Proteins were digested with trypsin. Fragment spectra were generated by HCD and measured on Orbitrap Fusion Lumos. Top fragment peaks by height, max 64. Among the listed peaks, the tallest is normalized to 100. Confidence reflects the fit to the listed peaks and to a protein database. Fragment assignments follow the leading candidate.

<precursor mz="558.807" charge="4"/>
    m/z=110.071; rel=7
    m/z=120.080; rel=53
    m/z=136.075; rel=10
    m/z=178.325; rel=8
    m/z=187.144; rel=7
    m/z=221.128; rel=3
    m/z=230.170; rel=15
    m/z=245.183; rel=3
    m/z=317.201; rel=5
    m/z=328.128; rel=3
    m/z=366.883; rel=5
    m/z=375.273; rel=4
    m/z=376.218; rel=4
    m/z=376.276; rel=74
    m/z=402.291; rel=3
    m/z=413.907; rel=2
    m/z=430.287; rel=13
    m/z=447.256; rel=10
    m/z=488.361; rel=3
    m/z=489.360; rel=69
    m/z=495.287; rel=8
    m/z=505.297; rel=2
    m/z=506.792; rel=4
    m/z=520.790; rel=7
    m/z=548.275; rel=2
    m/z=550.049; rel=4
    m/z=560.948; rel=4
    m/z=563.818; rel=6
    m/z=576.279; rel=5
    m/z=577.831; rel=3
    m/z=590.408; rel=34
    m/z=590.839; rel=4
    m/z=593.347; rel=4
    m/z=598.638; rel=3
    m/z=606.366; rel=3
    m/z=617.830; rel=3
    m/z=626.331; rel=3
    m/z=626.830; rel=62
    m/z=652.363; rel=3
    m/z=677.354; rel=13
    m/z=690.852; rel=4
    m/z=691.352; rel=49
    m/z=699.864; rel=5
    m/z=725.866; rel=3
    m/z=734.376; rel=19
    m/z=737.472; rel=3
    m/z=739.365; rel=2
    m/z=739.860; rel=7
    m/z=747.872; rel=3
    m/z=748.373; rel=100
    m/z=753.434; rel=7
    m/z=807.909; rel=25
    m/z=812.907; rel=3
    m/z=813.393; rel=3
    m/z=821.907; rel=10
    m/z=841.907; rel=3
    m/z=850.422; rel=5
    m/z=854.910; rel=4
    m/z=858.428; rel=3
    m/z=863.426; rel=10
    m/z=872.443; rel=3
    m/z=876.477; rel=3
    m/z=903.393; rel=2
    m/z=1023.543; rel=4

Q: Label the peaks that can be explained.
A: 376.276: y1 +K[+229.1629], 489.360: y2 +L, 245.183: y2 2+, 590.408: y3 +T, 737.472: y4 +F, 317.201: b1 +[+229.1629]-S, 430.287: b2 +I, 593.347: b3 +Y, 447.256: b6 2+ +GSR, 520.790: b7 2+ +F, 626.830: b9 2+ +PD, 691.352: b10 2+ +E, 748.373: b11 2+ +N, 821.907: b12 2+ +F, 876.477: b6-NH3, 1023.543: b7-NH3, 617.830: b9-H2O 2+, 739.365: b11-H2O 2+, 739.860: b11-NH3 2+, 812.907: b12-H2O 2+, 813.393: b12-NH3 2+, 863.426: b13-H2O 2+, 402.291: a2, 120.080: immonium F, 136.075: immonium Y, 230.170: cleaved tag

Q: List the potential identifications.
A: [+229.1629]-SIYGSRFPDENFTLK[+229.1629]
Confidence: firm
Lower-ranked matches: none

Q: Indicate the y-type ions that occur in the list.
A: y1, y2, y3 and y4.